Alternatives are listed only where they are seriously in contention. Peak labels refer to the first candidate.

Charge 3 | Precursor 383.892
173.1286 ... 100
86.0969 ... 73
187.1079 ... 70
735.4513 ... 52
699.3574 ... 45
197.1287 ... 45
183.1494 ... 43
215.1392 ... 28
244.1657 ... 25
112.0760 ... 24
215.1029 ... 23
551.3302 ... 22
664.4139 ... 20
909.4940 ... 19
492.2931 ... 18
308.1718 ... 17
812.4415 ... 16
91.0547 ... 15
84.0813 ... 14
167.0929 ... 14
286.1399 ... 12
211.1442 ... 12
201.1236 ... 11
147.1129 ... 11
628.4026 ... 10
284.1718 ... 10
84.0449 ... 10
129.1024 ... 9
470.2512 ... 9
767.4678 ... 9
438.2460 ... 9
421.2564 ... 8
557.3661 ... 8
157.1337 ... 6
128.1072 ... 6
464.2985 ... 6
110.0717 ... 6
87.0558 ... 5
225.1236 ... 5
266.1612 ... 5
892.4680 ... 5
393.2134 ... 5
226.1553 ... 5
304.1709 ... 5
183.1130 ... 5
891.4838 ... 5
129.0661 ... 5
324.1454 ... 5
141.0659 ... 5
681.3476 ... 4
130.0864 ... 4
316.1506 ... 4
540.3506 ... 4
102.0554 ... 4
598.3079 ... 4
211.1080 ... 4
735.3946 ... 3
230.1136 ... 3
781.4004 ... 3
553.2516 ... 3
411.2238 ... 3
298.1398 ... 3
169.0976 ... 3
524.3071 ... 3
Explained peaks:
y3 421.26
y7 2+ 411.22
b2 201.12
b2-H2O 183.11
a2 173.13
imm K-NH3 84.08
imm L/I 86.10
Rank 1: VTKTAIDVFR
Chance of being right: 80%
Also possible: none of these, 20%

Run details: Sample origin: Candidatus Nitrosocaldus cavascurensis. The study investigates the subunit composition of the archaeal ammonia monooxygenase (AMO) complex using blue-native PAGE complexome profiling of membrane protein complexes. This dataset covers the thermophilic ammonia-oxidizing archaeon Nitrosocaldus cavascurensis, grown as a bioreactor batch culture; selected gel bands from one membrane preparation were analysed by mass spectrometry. Sample details: material: cell membrane fraction; medium: freshwater medium with 1 mM ammonium chloride and 1 mM pyruvate; setting: bioreactor batch culture at 68 °C, pH 7.0; extract: n-dodecyl-beta-D-maltoside solubilized membrane proteins, blue-native PAGE gel bands. Digestion protease: trypsin. Acquisition was done on Q Exactive HF. Processing: isotope clusters collapsed and converted to charge 1; other peaks left as measured.